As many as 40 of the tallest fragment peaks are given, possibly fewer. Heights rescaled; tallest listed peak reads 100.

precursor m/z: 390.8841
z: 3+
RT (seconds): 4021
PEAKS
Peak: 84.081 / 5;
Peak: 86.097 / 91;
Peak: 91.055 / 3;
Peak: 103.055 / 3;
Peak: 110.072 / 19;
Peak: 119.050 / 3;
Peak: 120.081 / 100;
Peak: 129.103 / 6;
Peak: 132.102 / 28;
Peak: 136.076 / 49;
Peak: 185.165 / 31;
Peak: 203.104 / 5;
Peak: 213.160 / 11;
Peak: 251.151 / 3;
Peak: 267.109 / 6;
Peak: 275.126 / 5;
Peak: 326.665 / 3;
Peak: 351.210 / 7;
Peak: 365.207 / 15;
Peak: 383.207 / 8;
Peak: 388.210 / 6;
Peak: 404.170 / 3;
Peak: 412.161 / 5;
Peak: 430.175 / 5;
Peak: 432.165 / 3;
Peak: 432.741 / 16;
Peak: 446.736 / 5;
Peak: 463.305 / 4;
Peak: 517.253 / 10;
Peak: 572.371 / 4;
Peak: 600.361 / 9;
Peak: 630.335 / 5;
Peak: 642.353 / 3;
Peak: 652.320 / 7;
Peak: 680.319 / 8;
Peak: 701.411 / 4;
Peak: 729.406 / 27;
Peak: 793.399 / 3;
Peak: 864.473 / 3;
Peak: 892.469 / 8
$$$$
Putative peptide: VILHHEYFL
How sure: 99%
Runners-up: none close
Chemical formula: C58H83N13O13
Theoretical neutral mass: 1169.6233 Da
Error: +6.1 ppm
Matched intensity: 84%
Bond coverage: 6 of 8
Protein match: U5 small nuclear ribonucleoprotein 200 kDa helicase (SNRNP200, O75643)
Taxon: Homo sapiens
Precursor neutral mass: 1169.630 Da
Explained peaks:
immonium L/I: 86.097
immonium H: 110.072
immonium F: 120.081
y(1): 132.102
immonium Y: 136.076
a(2): 185.165
b(2): 213.160
int. LH: 251.151
int. HE: 267.109
int. HH: 275.126
b(6)²⁺: 365.207
int. LHH: 388.210
int. HHE: 404.170
int. HEY-H2O: 412.161
int. HEY: 430.175
b(7)²⁺: 446.736
b(4): 463.305
int. LHHE: 517.253
a(5): 572.371
b(5): 600.361
a(6): 701.411
b(6): 729.406
a(7): 864.473
b(7): 892.469

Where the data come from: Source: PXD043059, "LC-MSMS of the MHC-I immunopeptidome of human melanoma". Sample from Homo sapiens. Tissue or cell lysis in CHAPS buffer, MHC I immunoprecipitation with W6/32 antibody beads, acid elution, C18 stage-tip peptide isolation; nanoLC-MS/MS on Orbitrap (Q Exactive HF / HF-X), positive mode, data-dependent acquisition. The sample: extract: MHC class I immunoprecipitated peptides. The peptides were measured without protease digestion.